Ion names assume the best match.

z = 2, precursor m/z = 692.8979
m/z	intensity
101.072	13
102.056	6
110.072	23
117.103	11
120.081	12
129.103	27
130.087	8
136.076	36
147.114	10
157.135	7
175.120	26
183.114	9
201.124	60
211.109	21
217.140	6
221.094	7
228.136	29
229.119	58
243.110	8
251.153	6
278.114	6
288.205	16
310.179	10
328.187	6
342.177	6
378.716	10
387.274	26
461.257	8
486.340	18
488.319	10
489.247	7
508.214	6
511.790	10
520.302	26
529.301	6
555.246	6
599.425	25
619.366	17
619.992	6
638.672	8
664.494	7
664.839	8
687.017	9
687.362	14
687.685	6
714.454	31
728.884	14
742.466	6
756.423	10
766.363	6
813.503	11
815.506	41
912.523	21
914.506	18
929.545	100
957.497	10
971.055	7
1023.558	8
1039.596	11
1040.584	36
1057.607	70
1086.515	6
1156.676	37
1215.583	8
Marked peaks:
- 175.120: y1
- 288.205: y2
- 387.274: y3
- 486.340: y4
- 599.425: y5
- 714.454: y6
- 815.506: y7
- 929.545: y8
- 1057.607: y9
- 529.301: y9²⁺
- 1156.676: y10
- 229.119: b2
- 328.187: b3
- 912.523: y8-NH3
- 1039.596: y9-H2O
- 1040.584: y9-NH3
- 520.302: y9-H2O²⁺
- 619.366: y11-H2O²⁺
- 211.109: b2-H2O
- 310.179: b3-H2O
- 102.056: a1
- 201.124: a2
- 228.136: internal-VQ
- 243.110: internal-QN
- 342.177: internal-VQN
- 101.072: immonium Q
Peptide candidates:
1. EVVQNTDLVVLR (high)
Chemical formula: C60H105N17O20
Share of listed intensity explained: 65%
Backbone bonds with an ion: 10 of 11
Protein: 3-isopropylmalate dehydrogenase (leuB, A0A8S0W8A3)
Protein positions: 123-134
Order not fixed by the main ion series: E1-V2
Apparently also in the isolation window: YGGTEIKIENTDHMILSR/3 at m/z 693.02, with b2 221.094, b3 278.114, y4 488.319, y6 756.423, y10 1215.583

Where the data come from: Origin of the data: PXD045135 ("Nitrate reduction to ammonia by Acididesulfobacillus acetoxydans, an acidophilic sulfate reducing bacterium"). This one is from Acididesulfobacillus acetoxydans. Recorded for this sample: strain: DSM 29876; material: cells; medium: anoxic basal medium with glycerol and yeast extract; time: mid-exponential phase; treatment: nitrate as electron acceptor (20 mM nitrate). The sample was digested using trypsin. MS2 spectra: HCD, acquired on Orbitrap Exploris 480.